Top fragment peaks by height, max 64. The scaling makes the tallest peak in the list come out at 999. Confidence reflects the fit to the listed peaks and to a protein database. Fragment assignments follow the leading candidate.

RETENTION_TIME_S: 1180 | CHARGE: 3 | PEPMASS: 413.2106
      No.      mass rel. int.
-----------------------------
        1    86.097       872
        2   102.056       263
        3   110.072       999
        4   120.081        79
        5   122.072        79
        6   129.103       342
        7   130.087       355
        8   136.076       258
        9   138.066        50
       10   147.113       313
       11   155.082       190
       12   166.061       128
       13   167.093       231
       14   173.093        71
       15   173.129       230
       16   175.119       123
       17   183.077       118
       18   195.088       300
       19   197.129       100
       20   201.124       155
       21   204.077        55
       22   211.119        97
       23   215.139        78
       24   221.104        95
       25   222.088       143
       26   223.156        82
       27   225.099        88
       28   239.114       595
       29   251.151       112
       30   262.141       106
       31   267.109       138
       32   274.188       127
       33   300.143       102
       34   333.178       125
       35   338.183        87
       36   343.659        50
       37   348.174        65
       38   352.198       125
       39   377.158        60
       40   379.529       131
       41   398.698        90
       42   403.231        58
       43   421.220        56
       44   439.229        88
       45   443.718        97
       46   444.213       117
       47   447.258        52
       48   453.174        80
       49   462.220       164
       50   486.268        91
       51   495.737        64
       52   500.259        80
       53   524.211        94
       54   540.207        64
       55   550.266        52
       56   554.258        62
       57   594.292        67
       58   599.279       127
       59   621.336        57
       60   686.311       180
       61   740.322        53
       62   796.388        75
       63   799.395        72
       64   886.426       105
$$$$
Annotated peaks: 147.113 [y1 +K], 262.141 [y2 +D], 333.178 [y3 +A], 167.093 [y3(2+)], 462.220 [y4 +E], 599.279 [y5 +H], 300.143 [y5(2+)], 686.311 [y6 +S], 343.659 [y6(2+)], 799.395 [y7 +L], 886.426 [y8 +S], 443.718 [y8(2+)], 500.259 [y9(2+) +L], 379.529 [y10(3+) +H], 239.114 [b2 +TH], 352.198 [b3 +L], 439.229 [b4 +S], 129.103 [y1-H2O], 130.087 [y1-NH3], 444.213 [y4-H2O], 221.104 [b2-H2O], 421.220 [b4-H2O], 621.336 [b6-H2O], 211.119 [a2], 173.129 [internal LS-CO], 201.124 [internal LS], 223.156 [internal HL-CO], 225.099 [internal SH], 251.151 [internal HL], 267.109 [internal HE], 338.183 [internal HLS], 453.174 [internal HEAD], 86.097 [L/I immonium], 102.056 [E immonium], 110.072 [H immonium]
Best match: THLSLSHEADK, 0.99
Mods: none; Molecular formula: C52H84N16O19; Theoretical neutral mass: 1236.6099 Da; Mass error: +0.1 ppm; Explained intensity: 71%; Backbone bonds with an ion: 10 of 10; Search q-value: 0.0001; Precursor neutral mass: 1236.610 Da

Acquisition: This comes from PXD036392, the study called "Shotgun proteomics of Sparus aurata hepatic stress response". Sample organism: Sparus aurata. Digestion was done with trypsin. Tandem mass spectra were obtained on Q Exactive.